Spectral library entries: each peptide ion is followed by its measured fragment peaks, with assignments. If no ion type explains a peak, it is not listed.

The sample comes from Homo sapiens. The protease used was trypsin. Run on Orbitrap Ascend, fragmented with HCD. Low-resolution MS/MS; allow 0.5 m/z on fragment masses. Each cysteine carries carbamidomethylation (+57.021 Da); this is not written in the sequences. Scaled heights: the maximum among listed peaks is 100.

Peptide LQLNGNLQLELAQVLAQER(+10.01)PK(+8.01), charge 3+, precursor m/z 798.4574
> 1076.79 | 100 "y19^2"
> 242.13 | 64 "b2"
> 1020.13 | 58 "y18^2"
> 214.15 | 50 "a2"
> 859.52 | 40 "y7"
> 1157.66 | 37 "y10"
> 746.42 | 31 "y6"
> 963.13 | 30 "y17^2"
> 877.54 | 28 "y15^2"
> 1512.92 | 26 "y13"
> 958.57 | 22 "y8"
> 1106.56 | 21 "b10-17"
> 1270.77 | 20 "y11"
> 1086.75 | 20 "y9"
> 1399.73 | 17 "y12"
> 675.33 | 16 "y5"
> 820.82 | 15 "y14^2"
> 225.07 | 15 "b2-17"
> 934.60 | 14 "y16^2"
> 355.21 | 12 "b3"
> 623.33 | 12 "b6-17 or y16^3"
> 1640.84 | 12 "y14"
> 700.49 | 11 "y12^2"
> 418.23 | 10 "y3"
> 547.34 | 10 "y4"
> 756.80 | 10 "y13^2"
> 860.45 | 9 "y7 iso1"
Conf.: very strong